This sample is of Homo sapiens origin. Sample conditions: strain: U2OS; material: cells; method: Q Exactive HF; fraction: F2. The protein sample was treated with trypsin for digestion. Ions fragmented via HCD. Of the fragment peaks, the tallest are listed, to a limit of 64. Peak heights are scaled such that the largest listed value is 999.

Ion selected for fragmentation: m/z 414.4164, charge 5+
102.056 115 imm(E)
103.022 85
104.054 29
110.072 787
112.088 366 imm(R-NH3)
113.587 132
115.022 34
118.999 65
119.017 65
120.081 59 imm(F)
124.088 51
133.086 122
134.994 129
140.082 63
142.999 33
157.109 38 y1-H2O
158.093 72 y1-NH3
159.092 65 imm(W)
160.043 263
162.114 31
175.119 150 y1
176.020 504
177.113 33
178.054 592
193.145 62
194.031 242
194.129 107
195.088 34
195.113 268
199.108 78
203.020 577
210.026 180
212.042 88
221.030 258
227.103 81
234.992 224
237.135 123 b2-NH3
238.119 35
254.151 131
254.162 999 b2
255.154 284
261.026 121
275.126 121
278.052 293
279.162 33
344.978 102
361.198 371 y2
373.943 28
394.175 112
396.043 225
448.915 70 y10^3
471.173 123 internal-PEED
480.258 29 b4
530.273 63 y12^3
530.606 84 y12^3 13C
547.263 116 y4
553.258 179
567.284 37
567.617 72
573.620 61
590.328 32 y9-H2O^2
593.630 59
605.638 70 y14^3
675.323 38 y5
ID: RPPEEDFRRPLQGEWR
Conf.: 0.90
Mods: none; Monoisotopic mass: 2067.0399 Da; Precursor mass error: +2.8 ppm; Explained intensity: 30%; Backbone bonds with an ion: 7 of 15; Protein: RNA-binding protein 12B (RBM12B, Q8IXT5); Position in protein: 677-692; Measured neutral mass: 2067.046 Da; Stretches of unproven order: R1-P2, P3-E4, E5-D6, F7-L11, G13-E14